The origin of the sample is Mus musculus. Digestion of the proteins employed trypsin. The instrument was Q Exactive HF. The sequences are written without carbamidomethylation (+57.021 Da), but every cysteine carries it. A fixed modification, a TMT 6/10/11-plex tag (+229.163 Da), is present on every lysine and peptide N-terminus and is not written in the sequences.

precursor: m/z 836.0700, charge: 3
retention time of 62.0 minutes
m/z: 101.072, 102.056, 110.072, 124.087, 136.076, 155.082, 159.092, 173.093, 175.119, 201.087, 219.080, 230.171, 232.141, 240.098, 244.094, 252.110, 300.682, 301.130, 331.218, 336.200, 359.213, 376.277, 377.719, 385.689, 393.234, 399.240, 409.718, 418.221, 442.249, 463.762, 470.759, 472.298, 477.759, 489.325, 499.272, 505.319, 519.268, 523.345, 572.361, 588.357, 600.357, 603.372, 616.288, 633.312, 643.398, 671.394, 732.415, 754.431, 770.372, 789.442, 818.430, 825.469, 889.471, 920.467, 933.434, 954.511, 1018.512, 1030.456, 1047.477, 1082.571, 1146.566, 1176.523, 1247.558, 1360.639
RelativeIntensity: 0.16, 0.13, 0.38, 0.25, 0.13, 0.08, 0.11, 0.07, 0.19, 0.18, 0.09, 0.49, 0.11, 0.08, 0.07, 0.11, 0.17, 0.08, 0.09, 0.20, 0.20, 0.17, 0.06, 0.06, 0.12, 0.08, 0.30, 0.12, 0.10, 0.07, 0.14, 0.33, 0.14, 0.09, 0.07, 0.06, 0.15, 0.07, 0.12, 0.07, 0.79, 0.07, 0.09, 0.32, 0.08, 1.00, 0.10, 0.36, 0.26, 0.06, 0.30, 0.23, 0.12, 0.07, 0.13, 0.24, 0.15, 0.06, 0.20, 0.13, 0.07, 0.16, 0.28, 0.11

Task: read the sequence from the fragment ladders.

The precursor is at m/z 836.0700, its charge is 3+, and its neutral mass is 2505.188 Da.

The y ions, taken from the C-terminus, build up from water plus a proton (19.018):
y1 175.119: +156.101 = R
y2 232.141: +57.022 = G
y3 418.221: +186.080 = W
y4 519.268: +101.047 = T
y5 633.312: +114.044 = N
y6 770.372: +137.060 = H
y7 933.434: +163.062 = Y
y8 1047.477: +114.043 = N
y9 1176.523: +129.046 = E
y10 1247.558: +71.035 = A
y11 1360.639: +113.081 = L/I
Beyond the last y ion, up to the whole peptide (MH+): 1145.56 = an unresolved gap

Stepping through the b ions from the N-terminus, beginning from a proton (1.007):
b1 359.213: +358.206 = E with the terminal +229.16
b2 472.298: +113.085 = L/I
b3 600.357: +128.059 = Q
b4 671.394: +71.037 = A
b5 818.430: +147.036 = M(+15.99)
b6 889.471: +71.041 = A
b7 1018.512: +129.041 = E
b8 1146.566: +128.054 = Q

The peptide that matches is ELQAM[Oxidation]AEQLAENYHNTWGR, with a calculated mass of 2505.191 Da. These steps cannot tell L from I.

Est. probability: 90%
Fragment matches: 101.072 immonium Q, 102.056 immonium E, 110.072 immonium H, 136.076 immonium Y, 159.092 immonium W, 173.093 AE-CO internal, 175.119 y_1, 201.087 AE internal, 219.080 AM[Oxidation] internal, 230.171 tag ion, 232.141 y_2, 244.094 EN internal, 252.110 HN internal, 301.130 YH internal, 331.218 a_1, 359.213 b_1, 385.689 y_6^2, 418.221 y_3, 472.298 b_2, 519.268 y_4, 572.361 a_3, 600.357 b_3, 616.288 y_5-NH3, 633.312 y_5, 643.398 a_4, 671.394 b_4, 754.431 b_5-CH4SO, 770.372 y_6, 818.430 b_5, 825.469 b_6-CH4SO, 889.471 b_6, 933.434 y_7, 954.511 b_7-CH4SO, 1018.512 b_7, 1030.456 y_8-NH3, 1047.477 y_8, 1082.571 b_8-CH4SO, 1146.566 b_8, 1176.523 y_9, 1247.558 y_10, 1360.639 y_11